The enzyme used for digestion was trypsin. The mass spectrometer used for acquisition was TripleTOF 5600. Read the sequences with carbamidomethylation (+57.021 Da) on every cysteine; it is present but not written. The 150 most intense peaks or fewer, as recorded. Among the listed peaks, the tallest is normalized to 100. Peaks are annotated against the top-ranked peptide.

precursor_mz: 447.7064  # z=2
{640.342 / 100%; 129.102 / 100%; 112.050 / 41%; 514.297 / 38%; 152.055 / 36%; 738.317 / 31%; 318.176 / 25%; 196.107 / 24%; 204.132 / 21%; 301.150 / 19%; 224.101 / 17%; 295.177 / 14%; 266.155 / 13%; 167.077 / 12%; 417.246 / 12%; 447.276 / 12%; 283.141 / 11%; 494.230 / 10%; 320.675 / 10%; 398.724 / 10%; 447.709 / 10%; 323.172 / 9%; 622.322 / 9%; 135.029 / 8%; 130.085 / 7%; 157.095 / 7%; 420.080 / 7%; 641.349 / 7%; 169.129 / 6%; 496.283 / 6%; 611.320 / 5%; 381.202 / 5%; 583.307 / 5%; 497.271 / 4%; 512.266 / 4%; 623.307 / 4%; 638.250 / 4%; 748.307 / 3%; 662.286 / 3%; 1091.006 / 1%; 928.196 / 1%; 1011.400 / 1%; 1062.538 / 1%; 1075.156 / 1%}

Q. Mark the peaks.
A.
m/z 129.10: a2
m/z 130.09: y1-17
m/z 157.10: b2
m/z 196.11: b3-18
m/z 204.13: y2
m/z 283.14: b4-98
m/z 301.15: y3-17
m/z 318.18: y3
m/z 320.68: y7-98^2
m/z 398.72: precursor-98^2
m/z 417.25: y4
m/z 447.71: precursor^2
m/z 497.27: y5-17
m/z 514.30: y5
m/z 583.31: y6-98
m/z 640.34: y7-98
m/z 641.35: y7-98 M+1
m/z 738.32: y7
m/z 748.31: b8

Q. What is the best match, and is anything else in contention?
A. GVGS(ph)PVNGK
Confidence in the match: secure, 99%
Other candidates: none found

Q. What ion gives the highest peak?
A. m/z 640.342 is due to y7-98, that is, the last 7 residues (GSPVNGK), charge 1+ after loss of phosphoric acid.